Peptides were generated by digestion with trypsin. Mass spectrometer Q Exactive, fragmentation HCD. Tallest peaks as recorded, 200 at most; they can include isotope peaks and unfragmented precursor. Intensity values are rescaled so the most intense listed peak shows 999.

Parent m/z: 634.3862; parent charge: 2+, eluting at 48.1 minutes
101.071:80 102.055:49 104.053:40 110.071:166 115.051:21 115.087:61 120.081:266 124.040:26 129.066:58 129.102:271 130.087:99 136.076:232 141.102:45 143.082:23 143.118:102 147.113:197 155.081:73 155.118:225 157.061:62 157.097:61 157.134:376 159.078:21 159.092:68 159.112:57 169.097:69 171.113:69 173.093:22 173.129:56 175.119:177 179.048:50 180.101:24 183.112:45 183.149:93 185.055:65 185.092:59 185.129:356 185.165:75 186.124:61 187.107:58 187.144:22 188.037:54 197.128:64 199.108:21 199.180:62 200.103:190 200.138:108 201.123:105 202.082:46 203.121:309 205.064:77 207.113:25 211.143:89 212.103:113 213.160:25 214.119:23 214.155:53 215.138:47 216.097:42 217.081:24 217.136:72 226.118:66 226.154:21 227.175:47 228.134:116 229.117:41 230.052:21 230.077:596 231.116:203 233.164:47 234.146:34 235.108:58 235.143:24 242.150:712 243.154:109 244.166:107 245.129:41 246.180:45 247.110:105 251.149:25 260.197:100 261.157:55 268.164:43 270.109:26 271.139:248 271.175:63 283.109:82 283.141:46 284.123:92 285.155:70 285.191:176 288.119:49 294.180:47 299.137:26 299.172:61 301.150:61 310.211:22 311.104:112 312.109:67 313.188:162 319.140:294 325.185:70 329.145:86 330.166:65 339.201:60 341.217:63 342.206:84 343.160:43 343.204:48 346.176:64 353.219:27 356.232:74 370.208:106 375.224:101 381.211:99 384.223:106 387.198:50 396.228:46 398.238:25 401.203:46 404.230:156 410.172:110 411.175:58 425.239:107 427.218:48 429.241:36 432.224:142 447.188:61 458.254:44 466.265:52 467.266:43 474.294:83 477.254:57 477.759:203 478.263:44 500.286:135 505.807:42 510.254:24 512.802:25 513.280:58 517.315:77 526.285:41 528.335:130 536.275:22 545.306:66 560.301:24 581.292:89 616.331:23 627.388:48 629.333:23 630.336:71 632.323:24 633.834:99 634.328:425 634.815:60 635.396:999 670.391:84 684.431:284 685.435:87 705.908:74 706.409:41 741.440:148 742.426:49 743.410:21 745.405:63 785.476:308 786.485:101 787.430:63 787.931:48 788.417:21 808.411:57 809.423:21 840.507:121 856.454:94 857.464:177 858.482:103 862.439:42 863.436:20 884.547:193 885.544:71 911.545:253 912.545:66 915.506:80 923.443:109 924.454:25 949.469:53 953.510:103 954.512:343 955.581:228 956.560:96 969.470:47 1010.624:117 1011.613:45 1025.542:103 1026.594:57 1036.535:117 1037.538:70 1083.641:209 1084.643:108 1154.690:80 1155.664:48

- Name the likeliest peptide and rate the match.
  {"IAGAAVTPIVDLK": "99%"}

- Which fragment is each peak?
  129.102 (y1-H2O) | 130.087 (y1-NH3) | 147.113 (y1) | 157.134 (a2) | 185.129 (b2) | 200.103 (int AGA) | 214.155 (a3) | 242.150 (b3) | 243.154 (b3 iso1) | 260.197 (y2) | 271.139 (int AGAA) | 285.191 (a4) | 299.172 (int GAAV) | 310.211 (int PIV) | 313.188 (b4) | 356.232 (a5) | 375.224 (y3) | 384.223 (b5) | 425.239 (int PIVD) | 474.294 (y4) | 684.431 (y6) | 685.435 (y6 iso1) | 785.476 (y7) | 786.485 (y7 iso1) | 884.547 (y8) | 885.544 (y8 iso1) | 955.581 (y9) | 1083.641 (y11) | 1084.643 (y11 iso1)
Probably mixed in: VMIDNIAEFSK/2 at m/z 633.82, with 231.116 (b2) | 234.146 (y2) | 381.211 (y3) | 510.254 (y4) | 581.292 (y5) | 923.443 (y8) | 1036.535 (y9)